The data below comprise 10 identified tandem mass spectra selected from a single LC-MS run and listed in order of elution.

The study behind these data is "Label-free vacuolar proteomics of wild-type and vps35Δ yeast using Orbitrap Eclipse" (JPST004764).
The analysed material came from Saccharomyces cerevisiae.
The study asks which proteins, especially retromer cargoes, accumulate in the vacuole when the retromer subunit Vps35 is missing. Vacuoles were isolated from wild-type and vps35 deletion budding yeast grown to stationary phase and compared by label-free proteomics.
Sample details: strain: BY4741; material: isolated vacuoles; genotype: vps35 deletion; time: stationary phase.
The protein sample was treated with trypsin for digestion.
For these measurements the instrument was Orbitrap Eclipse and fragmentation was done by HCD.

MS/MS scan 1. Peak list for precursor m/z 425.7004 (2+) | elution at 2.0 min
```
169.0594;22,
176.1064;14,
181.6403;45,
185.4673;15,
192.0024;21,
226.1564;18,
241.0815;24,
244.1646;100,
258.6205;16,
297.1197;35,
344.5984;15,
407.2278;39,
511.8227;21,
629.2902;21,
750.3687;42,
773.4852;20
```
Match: EGQEYPK, 90%
Intensity explained: 46%
Bond coverage: 2 of 6
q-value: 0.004
Peak assignments:
y2 244.1646
y3 407.2278
b3-H2O 297.1197
b2-H2O 169.0594
y2-H2O 226.1564

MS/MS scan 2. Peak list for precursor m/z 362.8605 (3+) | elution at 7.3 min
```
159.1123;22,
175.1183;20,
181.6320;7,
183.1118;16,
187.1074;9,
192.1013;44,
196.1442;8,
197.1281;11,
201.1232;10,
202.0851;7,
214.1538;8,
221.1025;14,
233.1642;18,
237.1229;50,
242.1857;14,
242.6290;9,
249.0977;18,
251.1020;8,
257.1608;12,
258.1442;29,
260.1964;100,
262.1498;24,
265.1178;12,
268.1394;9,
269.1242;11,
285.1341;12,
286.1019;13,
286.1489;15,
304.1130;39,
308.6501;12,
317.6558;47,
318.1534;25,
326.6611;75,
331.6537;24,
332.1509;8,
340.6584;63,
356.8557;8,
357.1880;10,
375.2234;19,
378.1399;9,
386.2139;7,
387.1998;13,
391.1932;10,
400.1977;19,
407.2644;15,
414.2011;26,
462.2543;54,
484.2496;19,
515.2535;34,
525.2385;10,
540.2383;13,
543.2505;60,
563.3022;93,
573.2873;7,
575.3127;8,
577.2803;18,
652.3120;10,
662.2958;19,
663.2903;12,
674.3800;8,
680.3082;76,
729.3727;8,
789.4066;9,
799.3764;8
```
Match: ERQEHFLK, 95%
Intensity explained: 34%
Bond coverage: 4 of 7
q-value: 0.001
Peak assignments:
y2 260.1964
b5 680.3082
b5 2+ 340.6584
b4 543.2505
a4 515.2535
b5-H2O 2+ 331.6537
b5-H2O 662.2958
b2 286.1489
y3 407.2644
y2-H2O 242.1857
b2-NH3 269.1242
b4-H2O 525.2385
precursor-NH3 3+ 357.1880
a5 652.3120
b2-H2O 268.1394
precursor-H2O 3+ 356.8557
a3 386.2139

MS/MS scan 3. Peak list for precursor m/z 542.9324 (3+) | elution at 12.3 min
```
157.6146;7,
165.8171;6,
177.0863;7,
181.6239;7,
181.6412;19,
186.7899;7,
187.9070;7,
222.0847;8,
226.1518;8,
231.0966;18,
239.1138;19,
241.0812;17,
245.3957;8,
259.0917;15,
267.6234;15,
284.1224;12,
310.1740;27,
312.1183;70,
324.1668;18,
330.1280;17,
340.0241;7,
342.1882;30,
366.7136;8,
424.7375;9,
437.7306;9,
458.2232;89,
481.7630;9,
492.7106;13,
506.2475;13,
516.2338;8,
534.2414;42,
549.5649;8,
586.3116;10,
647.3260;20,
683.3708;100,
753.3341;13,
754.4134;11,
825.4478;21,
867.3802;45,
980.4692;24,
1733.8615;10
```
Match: THASHIINAQEDYK, 90%
Intensity explained: 31%
Bond coverage: 6 of 13
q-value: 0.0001
Peak assignments:
y7 867.3802
b5 534.2414
y2 310.1740
y8 980.4692
b6 647.3260
b2 239.1138
b6 2+ 324.1668
b5 2+ 267.6234
a5 506.2475
y6 753.3341
b8 2+ 437.7306
b5-H2O 516.2338

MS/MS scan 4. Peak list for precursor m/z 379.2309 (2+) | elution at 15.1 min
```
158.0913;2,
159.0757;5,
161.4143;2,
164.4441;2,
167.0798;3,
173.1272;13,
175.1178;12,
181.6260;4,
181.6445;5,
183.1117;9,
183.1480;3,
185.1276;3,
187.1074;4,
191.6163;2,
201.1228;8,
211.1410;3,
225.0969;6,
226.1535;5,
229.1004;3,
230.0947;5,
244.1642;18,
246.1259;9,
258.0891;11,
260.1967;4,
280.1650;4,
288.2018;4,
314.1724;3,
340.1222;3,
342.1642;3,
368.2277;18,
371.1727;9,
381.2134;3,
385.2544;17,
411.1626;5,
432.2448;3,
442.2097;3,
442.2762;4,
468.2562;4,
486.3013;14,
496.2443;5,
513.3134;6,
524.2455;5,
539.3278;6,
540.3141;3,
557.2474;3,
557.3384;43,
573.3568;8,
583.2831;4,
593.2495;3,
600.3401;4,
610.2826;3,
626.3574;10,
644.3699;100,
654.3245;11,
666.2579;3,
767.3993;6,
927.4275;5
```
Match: ISATPLR, 99%
Intensity explained: 62%
Bond coverage: 6 of 6
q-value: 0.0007
Peak assignments:
y6 644.3699
y5 557.3384
a3 244.1642
y3-NH3 368.2277
y3 385.2544
y4 486.3013
a2 173.1272
y1 175.1178
y6-H2O 626.3574
b2-H2O 183.1117
b2 201.1228
y5-H2O 539.3278
internal SA 159.0757
y2 288.2018
internal PL 211.1410
internal PL-CO 183.1480
y6-NH3 2+ 314.1724
y5-NH3 540.3141
y1-NH3 158.0913

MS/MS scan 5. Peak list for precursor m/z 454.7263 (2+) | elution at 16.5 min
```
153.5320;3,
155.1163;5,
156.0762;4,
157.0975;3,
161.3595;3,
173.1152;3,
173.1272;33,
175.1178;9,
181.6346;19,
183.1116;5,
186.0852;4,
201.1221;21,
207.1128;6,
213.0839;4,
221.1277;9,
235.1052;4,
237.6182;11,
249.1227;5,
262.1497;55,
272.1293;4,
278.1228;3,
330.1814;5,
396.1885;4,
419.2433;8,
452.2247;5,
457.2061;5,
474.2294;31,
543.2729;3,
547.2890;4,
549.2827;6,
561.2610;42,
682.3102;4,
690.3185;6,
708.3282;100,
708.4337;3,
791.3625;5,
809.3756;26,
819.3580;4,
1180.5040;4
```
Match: VTFSPDSR, 99%
Intensity explained: 82%
Bond coverage: 6 of 7
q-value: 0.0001
Peak assignments:
y6 708.3282
y2 262.1497
y5 561.2610
a2 173.1272
y4 474.2294
y7 809.3756
b2 201.1221
y4 2+ 237.6182
y1 175.1178
internal TF-CO 221.1277
internal FS-CO 207.1128
y6-H2O 690.3185
b2-H2O 183.1116
b3-H2O 330.1814
internal TF 249.1227
y4-NH3 457.2061
y7-H2O 791.3625
y7-H2O 2+ 396.1885
internal FS 235.1052
internal PD 213.0839
y5-H2O 2+ 272.1293

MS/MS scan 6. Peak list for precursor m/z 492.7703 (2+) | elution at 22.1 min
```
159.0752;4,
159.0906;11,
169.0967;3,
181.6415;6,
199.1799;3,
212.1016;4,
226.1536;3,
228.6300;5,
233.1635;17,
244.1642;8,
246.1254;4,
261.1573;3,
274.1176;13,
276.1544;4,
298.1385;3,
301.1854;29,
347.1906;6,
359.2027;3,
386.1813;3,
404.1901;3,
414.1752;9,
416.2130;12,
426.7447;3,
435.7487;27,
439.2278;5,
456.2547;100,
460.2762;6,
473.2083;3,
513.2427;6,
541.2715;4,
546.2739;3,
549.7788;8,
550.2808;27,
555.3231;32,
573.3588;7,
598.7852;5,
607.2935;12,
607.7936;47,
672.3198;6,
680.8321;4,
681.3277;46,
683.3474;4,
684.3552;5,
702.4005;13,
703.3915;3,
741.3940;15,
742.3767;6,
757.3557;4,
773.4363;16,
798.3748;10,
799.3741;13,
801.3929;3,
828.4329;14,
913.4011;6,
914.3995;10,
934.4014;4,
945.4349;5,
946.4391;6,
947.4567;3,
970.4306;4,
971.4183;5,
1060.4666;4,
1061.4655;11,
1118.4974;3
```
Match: GGPAEIIAEK, 90%
Intensity explained: 13%
Bond coverage: 7 of 9
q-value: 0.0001
Peak assignments:
y8 2+ 435.7487
y7 773.4363
y6 702.4005
y5 573.3588
y3 347.1906
y4 460.2762
b3 212.1016
y2 276.1544
y8-H2O 2+ 426.7447
Probable second peptide in the scan: SASWVPPSR/2 at m/z 493.75, with b2 159.0752, y3 359.2027, y4 456.2547, y5 555.3231, y7 828.4329

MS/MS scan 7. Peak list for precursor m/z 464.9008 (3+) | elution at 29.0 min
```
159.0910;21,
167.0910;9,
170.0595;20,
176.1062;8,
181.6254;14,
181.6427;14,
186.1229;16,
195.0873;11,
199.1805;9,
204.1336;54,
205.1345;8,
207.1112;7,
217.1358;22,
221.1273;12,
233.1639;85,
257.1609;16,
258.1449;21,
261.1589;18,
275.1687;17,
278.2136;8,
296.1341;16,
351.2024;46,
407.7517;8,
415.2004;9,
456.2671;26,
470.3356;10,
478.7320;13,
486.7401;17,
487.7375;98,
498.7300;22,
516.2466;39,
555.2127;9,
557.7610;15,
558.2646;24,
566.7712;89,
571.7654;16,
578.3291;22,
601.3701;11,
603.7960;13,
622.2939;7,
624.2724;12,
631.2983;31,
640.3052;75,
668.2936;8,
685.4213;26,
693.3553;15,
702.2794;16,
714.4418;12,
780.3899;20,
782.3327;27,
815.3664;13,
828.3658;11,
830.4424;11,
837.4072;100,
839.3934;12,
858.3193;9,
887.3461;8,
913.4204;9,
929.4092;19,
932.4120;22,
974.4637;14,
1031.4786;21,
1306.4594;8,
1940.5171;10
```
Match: LFTGHGSDINFGK, 98%
Intensity explained: 59%
Bond coverage: 10 of 12
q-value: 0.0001
Peak assignments:
y8 837.4072
y9 2+ 487.7375
y11 2+ 566.7712
a2 233.1639
y12 2+ 640.3052
y2 204.1336
y3 351.2024
y10 2+ 516.2466
y12-H2O 2+ 631.2983
y5 578.3291
y10 1031.4786
y7 780.3899
b2 261.1589
internal TGH 296.1341
y2-H2O 186.1229
y6 693.3553
y11-H2O 2+ 557.7610
y9 974.4637
b8 815.3664
y9-H2O 2+ 478.7320
internal GH 195.0873
internal GH-CO 167.0910
y3 2+ 176.1062
y2 13C 205.1345

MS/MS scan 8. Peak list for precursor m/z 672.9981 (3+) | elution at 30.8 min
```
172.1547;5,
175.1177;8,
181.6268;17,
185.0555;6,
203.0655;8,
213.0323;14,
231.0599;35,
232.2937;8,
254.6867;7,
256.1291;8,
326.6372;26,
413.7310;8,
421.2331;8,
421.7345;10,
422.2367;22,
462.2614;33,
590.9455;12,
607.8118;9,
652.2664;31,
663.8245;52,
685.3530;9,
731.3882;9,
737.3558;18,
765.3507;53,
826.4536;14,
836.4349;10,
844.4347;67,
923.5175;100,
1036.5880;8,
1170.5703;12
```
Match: DDVPESSNHIPPPESGVLK, 90%
Intensity explained: 50%
Bond coverage: 6 of 18
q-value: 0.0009
Peak assignments:
y9 923.5175
y16 2+ 844.4347
b2 231.0599
y9 2+ 462.2614
internal PESSNH 652.2664
y8 826.4536
y14 2+ 731.3882
y10 1036.5880
a2 203.0655
y8 2+ 413.7310

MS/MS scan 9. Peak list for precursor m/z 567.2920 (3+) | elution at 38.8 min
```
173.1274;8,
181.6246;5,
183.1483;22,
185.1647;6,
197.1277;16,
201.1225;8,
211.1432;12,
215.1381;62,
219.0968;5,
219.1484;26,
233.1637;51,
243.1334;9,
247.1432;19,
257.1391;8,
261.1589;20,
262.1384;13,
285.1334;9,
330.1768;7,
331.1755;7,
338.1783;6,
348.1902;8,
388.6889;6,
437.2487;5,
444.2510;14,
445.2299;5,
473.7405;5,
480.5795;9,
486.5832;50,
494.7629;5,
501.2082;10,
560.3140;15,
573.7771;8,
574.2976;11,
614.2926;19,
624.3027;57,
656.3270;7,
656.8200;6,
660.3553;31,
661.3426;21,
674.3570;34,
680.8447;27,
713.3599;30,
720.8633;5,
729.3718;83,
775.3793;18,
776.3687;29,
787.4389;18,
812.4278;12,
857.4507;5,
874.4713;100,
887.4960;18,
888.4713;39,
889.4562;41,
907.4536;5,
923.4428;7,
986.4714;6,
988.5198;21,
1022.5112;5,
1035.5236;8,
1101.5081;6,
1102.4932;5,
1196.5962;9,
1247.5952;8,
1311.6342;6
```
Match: EIPLTAEDRNWIDK, 99%
Intensity explained: 29%
Bond coverage: 7 of 13
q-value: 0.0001
Peak assignments:
y12 2+ 729.3718
a2 215.1381
y10 2+ 624.3027
y12 3+ 486.5832
y11 2+ 680.8447
y2 262.1384
b2 243.1334
y10 1247.5952
y9 2+ 573.7771
y5 2+ 338.1783
y7 2+ 473.7405
y12-NH3 2+ 720.8633
Probable second peptide in the scan: HFSEIVVIDSHVYR/3 at m/z 567.63, with b2 285.1334, y3 437.2487, b4 501.2082, b5 614.2926, y5 661.3426, b6 713.3599, y6 776.3687, b7 812.4278, y7 889.4562, y8 988.5198

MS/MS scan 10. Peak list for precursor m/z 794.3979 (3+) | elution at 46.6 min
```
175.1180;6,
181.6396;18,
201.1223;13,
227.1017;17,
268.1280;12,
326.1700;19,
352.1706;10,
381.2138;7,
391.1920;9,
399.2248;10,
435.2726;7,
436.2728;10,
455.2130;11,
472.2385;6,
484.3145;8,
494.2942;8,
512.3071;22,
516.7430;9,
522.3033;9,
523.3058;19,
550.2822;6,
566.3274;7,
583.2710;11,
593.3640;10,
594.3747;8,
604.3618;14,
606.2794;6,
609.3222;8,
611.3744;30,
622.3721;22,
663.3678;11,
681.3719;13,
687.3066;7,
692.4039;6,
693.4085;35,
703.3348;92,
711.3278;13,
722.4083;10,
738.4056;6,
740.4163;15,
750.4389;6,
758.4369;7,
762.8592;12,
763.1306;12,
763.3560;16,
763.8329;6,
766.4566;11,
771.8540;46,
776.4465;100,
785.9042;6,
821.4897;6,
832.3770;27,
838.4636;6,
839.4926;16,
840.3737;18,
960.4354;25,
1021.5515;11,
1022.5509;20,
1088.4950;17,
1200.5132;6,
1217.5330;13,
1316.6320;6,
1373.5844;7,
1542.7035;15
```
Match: EVPSTILVPEVEQQEPSQSER, 98%
Intensity explained: 48%
Bond coverage: 11 of 20
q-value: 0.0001
Peak assignments:
y6 703.3348
y13 2+ 771.8540
internal PSTILV 611.3744
y7 832.3770
y8 960.4354
internal PSTIL 512.3071
b3 326.1700
y9 1088.4950
internal PE 227.1017
b8 839.4926
b7 740.4163
y13 1542.7035
internal PEVEQQ 711.3278
a2 201.1223
y10 1217.5330
internal PEVEQ 583.2710
internal PEVE 455.2130
internal PSTI 399.2248
b7-H2O 722.4083
y6 2+ 352.1706
y3 391.1920
b6-H2O 609.3222
y5 606.2794
y10-NH3 1200.5132
y1 175.1180